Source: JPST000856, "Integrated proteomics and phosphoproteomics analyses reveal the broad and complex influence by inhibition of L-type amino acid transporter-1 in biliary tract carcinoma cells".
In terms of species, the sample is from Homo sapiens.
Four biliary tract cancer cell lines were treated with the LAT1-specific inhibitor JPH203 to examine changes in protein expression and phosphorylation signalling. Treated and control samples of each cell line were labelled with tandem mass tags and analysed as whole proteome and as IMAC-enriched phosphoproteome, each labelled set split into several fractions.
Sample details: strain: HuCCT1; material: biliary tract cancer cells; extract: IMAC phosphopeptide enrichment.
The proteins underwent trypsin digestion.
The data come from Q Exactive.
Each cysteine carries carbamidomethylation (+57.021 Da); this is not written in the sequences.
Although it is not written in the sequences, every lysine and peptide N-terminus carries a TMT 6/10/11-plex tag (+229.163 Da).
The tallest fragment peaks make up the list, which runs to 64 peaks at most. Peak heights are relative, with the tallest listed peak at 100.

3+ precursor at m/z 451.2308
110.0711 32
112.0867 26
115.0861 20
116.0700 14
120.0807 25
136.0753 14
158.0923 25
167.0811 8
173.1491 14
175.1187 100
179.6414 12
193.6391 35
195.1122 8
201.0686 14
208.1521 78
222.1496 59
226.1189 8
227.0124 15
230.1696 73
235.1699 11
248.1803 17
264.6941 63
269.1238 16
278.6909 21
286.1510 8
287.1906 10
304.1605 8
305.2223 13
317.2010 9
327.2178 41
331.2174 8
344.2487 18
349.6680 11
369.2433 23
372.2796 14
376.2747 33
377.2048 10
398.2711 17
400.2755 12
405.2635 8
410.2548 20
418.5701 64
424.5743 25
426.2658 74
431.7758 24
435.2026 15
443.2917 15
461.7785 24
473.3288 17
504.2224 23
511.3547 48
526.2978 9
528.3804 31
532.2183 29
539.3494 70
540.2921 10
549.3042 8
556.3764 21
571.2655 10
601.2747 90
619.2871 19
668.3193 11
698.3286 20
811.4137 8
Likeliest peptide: RGLPPS(+79.97)MER
Conf.: 0.99
Runners-up: nothing close
Modified residues: phosphorylation on S6
Formula: C51[13C]4H96N16[15N]O18PS
Matched intensity: 54%
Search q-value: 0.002
Residues the ladder does not order: P5-S6
Marked peaks: 112.0867: imm. R-17; 158.0923: y1-17; 175.1187: y1; 193.6391: b1^2+; 195.1122: int. PP; 222.1496: b2^2+; 230.1696: whole tag; 278.6909: b3^2+; 286.1510: y2-18; 304.1605: y2; 327.2178: b4^2+; 349.6680: y6-98^2+; 410.2548: b6-98^2+; 418.5701: precursor-98^3+; 426.2658: b2-17; 435.2026: y3; 443.2917: b2; 504.2224: y4-98; 528.3804: a3; 539.3494: b3-17; 540.2921: b8-98^2+; 556.3764: b3; 601.2747: y5-98; 698.3286: y6-98; 811.4137: y7-98